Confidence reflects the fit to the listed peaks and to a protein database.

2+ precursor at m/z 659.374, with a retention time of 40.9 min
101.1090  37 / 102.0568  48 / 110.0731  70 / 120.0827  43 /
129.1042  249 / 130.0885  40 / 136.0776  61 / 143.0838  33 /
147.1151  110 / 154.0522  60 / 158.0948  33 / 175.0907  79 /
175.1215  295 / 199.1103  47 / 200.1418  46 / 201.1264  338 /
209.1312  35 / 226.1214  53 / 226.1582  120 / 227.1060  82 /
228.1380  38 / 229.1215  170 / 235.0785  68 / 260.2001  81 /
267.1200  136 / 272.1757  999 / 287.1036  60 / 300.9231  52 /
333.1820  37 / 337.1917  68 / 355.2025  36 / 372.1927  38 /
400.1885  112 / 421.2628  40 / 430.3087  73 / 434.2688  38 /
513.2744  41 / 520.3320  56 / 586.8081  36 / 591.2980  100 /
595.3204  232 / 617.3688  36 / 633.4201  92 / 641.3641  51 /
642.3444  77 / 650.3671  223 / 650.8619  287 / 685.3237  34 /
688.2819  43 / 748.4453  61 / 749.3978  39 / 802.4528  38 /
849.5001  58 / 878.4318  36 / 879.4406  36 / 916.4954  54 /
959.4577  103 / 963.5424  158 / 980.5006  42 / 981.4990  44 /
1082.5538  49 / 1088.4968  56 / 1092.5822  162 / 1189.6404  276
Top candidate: KPENTDIVVFR
Probability: 99%
Modified residues: none
Chemical formula: C59H96N16O18
Calculated mass: 1316.7089 Da
Backbone bonds with an ion: 9 of 10
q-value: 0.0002
Protein: Isocitrate dehydrogenase [NADP] (icd, A0A1D2KYG9)
Location: 133-143
Taxon: Brochothrix thermosphacta
Measured neutral mass: 1316.733 Da
Ion assignments: 101.1090 -> a1; 102.0568 -> imm E; 120.0827 -> imm F; 158.0948 -> y1-NH3; 175.1215 -> y1; 209.1312 -> b2-NH3; 226.1582 -> b2; 337.1917 -> b3-H2O; 355.2025 -> b3; 421.2628 -> y3; 520.3320 -> y4; 586.8081 -> y10-NH3 2+; 595.3204 -> y10 2+; 633.4201 -> y5; 650.3671 -> precursor-H2O 2+; 650.8619 -> precursor-NH3 2+; 685.3237 -> b6; 748.4453 -> y6; 849.5001 -> y7; 963.5424 -> y8; 1092.5822 -> y9; 1189.6404 -> y10

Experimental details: The sample: material: bacterial cells; medium: meat simulation medium; time: exponential growth phase. Protease: trypsin. Acquired on Q Exactive HF-X with HCD.